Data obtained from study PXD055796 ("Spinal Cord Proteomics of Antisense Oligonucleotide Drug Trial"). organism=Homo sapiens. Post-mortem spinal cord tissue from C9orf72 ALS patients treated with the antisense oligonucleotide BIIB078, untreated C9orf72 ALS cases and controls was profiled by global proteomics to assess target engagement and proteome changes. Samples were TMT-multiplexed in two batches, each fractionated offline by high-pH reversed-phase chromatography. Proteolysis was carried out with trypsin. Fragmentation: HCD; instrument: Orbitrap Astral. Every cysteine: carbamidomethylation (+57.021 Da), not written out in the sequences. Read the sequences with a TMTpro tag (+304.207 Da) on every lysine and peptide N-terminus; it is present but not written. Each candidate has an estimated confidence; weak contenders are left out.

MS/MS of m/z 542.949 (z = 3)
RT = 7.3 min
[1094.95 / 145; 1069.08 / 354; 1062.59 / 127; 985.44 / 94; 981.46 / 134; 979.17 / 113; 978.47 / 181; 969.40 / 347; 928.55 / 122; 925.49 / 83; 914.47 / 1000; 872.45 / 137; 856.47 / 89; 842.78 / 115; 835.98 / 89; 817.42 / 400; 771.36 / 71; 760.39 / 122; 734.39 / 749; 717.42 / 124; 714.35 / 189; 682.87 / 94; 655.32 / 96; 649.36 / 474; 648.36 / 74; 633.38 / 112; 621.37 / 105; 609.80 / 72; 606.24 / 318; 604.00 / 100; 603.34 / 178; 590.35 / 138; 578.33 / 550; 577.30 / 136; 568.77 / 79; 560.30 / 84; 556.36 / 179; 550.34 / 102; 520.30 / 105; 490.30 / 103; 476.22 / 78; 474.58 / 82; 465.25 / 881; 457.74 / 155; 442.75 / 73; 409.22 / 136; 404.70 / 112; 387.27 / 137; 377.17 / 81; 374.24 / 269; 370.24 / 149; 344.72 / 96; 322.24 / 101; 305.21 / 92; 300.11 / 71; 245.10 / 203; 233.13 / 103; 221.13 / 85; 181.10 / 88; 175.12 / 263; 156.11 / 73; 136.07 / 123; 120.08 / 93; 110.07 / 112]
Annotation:
* 175.12 = y1
* 305.21 = cleaved tag
* 370.24 = y3-17
* 387.27 = y3
* 465.25 = b1
* 550.34 = a2
* 578.33 = b2
* 603.34 = y5
* 621.37 = a3
* 649.36 = b3
* 734.39 = y6
* 817.42 = y7-64
* 914.47 = y8-64
* 978.47 = y8
Best hit: CLAPM[+15.9949]MSEVIR - 0.95
PTMs: oxidation on M5; Monoisotopic mass: 1625.8264 Da; Matched intensity: 46%; Backbone bonds with an ion: 7 of 10; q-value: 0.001; Species: Homo sapiens; Precursor neutral mass: 1625.825 Da; Order not shown by the fragments: P4-M5, S7-E8, V9-I10